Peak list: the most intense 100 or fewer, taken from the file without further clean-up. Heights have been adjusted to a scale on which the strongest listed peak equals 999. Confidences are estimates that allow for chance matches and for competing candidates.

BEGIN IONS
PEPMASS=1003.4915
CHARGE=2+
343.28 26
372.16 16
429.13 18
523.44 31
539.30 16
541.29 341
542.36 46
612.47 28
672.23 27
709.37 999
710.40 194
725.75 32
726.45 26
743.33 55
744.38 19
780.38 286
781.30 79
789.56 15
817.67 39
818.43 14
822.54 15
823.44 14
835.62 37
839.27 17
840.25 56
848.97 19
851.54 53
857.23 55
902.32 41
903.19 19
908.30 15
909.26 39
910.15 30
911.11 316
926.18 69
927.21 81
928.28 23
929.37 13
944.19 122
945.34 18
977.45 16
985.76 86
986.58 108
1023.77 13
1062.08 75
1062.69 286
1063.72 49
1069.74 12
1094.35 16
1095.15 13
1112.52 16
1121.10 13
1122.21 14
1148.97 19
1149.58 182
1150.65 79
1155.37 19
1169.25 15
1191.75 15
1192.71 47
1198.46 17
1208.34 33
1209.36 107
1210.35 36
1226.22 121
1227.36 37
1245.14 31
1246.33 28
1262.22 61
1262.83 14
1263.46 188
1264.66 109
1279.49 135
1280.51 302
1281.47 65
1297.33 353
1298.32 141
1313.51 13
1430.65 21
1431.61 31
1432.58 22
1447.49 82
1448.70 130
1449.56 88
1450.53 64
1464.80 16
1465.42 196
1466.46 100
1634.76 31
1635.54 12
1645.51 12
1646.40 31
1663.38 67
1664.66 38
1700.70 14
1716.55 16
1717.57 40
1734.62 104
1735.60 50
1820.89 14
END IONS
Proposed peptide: GQWGQWNSPNAAPAPTAPR [99%]
Theoretical neutral mass: 2004.9555 Da
Matched intensity: 75%
Residues the ladder does not order: G1-Q2, G4-W6, P9-A11, P13-A14, P15-T16, P18-R19
Assigned peaks:
709.37 y7+
1297.33 b12+
541.29 y5+
911.11 y17++
1280.51 b12-NH3+
780.38 y8+
1062.69 y11+
1465.42 b14+
710.40 y7+ M+1
1263.46 y13+
1149.58 y12+
1298.32 b12+ M+1
1279.49 b12-H2O+
944.19 b8+
1226.22 b11+
1209.36 b11-NH3+
1734.62 b17+
1466.46 b14+ M+1
1447.49 b14-H2O+
927.21 b8-NH3+
781.30 y8+ M+1
1150.65 y12+ M+1
926.18 b8-H2O+
1281.47 b12-NH3+ M+1
840.25 b7-NH3+
857.23 b7+
743.33 b6+
1735.60 b17+ M+1
1063.72 y11+ M+1
542.36 y5+ M+1
1717.57 b17-NH3+
817.67 y16++
1227.36 b11+ M+1
1210.35 b11-NH3+ M+1
1208.34 b11-H2O+
1634.76 y16+
1431.61 y14-H2O+
343.28 y3+
928.28 b8-NH3+ M+1
744.38 b6+ M+1
945.34 b8+ M+1

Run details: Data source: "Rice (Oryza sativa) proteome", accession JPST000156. Sample source (organism): Oryza sativa. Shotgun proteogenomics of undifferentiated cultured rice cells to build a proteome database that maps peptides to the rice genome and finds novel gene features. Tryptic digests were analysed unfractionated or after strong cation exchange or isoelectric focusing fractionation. Recorded for this sample: material: undifferentiated cultured cells; extract: tryptic digest; fraction: IEF fraction 5. Proteins were proteolysed with trypsin. Note that the instrument was LTQ Orbitrap. The fragment scans are low resolution (about ±0.5 m/z).